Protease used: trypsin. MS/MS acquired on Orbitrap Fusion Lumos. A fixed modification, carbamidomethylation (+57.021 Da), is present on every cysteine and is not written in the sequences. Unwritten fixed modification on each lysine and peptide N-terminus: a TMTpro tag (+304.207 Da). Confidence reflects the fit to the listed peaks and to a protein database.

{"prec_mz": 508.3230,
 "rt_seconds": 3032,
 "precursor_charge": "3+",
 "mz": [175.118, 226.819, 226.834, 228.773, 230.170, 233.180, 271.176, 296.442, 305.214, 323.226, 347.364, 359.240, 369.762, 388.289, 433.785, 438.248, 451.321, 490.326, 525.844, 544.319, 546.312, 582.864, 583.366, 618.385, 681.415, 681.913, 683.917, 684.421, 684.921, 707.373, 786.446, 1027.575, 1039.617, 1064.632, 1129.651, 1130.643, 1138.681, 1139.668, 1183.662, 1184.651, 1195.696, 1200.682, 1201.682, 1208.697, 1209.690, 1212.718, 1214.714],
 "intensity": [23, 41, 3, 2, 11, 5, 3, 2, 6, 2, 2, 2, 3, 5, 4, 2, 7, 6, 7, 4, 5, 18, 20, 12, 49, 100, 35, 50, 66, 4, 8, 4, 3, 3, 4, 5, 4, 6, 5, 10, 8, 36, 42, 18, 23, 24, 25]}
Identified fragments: y1 +R 175.12, y3 +AI 359.24, y5 +AN 544.32, y7 +EL 786.45, b2++ +KE 433.79, b3++ +L 490.33, b4++ +A 525.84, b5++ +N 582.86, b6++ +A 618.39, y2-NH3 271.18, tag ion 305.21, b5++ isotope 583.37
Best candidate: KELANAIR 90%
Elemental formula: C55[13C]14H121N15[15N]4O18
Calculated mass: 1521.9488 Da
Precursor mass error: -1.1 ppm
Explained intensity: 15%
Bonds covered: 7 of 7
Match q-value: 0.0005
Precursor neutral mass: 1521.947 Da
Order not fixed by the main ion series: none